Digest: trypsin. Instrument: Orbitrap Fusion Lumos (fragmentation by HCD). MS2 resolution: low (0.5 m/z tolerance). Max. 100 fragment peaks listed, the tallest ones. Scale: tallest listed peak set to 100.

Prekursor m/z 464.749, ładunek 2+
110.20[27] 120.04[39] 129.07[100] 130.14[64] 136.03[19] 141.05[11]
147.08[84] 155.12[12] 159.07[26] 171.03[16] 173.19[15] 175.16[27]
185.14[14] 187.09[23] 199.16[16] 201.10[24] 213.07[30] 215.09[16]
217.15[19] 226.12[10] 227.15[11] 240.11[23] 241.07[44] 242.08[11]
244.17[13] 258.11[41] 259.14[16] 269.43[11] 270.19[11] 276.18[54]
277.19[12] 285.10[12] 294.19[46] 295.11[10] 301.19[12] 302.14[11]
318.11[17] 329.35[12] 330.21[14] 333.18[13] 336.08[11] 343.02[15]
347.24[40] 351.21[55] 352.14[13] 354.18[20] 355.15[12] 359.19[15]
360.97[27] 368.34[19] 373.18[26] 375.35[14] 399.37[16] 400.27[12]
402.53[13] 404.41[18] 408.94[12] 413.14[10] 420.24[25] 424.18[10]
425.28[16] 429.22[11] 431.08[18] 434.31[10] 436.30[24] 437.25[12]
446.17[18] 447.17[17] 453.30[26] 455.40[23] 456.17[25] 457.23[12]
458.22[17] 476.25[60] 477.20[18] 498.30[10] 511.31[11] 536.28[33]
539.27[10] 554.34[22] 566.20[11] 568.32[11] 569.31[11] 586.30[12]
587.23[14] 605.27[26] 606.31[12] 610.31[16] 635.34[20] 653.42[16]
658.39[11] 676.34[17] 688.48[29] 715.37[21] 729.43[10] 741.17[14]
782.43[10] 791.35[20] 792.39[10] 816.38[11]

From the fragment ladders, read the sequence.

The precursor at m/z 464.749 with charge 2+ has a neutral mass of 927.483 Da.

y series, C-terminal residue first, counted from water plus a proton (19.018):
y1 147.08: +128.06 = K/Q
y2 276.18: +129.10 = E
y4 476.25: +200.07 = perhaps A + E, or L/I + S, or T + V (order unknown)
y6 688.48: +212.23 = perhaps D + P, or L/I + V (order unknown)
y7 791.35: +102.87 = C
Beyond the last y ion, up to the whole peptide (MH+): 137.14 = H

b series from the N-terminal end, starting value H+ (1.007):
b 241.07: +240.06 = a stretch that the mass alone does not identify
b 354.18: +113.11 = L/I
b 453.30: +99.12 = V
b 554.34: +101.04 = T
b 653.42: +99.08 = V
b 782.43: +129.01 = E
From: last b ion; to: whole peptide (MH+ - H2O); difference: 128.05 = K/Q

Peptide match HCLVTVEK; calc. mass 927.485 Da. Caveat: nothing in these steps tells L from I or K from Q.

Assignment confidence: 99%
Matched peaks: {"129.07": "y1-H2O", "147.08": "y1", "476.25": "y4", "276.18": "y2", "241.07": "b2", "258.11": "y2-H2O", "536.28": "b5-H2O", "213.07": "a2", "688.48": "y6", "453.30": "b4", "554.34": "b5", "791.35": "y7", "635.34": "b6-H2O", "354.18": "b3", "477.20": "y4 M+1", "653.42": "b6", "792.39": "y7 M+1", "782.43": "b7"}